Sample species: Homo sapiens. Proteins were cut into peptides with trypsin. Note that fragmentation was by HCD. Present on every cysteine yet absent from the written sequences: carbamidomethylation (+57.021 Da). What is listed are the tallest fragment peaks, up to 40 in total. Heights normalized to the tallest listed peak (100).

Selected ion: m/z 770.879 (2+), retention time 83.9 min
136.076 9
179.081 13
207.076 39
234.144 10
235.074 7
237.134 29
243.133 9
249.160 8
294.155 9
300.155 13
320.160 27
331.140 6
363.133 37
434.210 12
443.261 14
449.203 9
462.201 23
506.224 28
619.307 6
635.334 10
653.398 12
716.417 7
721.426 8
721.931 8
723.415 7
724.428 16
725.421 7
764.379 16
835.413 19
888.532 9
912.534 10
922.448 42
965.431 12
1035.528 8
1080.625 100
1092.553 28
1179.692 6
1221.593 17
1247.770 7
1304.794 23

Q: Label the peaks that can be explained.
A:
136.08: immonium Y
179.08: a1+
207.08: b1+
234.14: y2+
243.13: internal IE
300.16: internal IEG
320.16: b2+
449.20: b3+
506.22: b4+
619.31: b5+
635.33: y6+
764.38: y7+
835.41: y8+
922.45: y9+
1035.53: y10+
1092.55: y11+
1221.59: y12+

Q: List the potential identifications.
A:
#1 (carb)-YIEGLSAESNSISK, probability 99%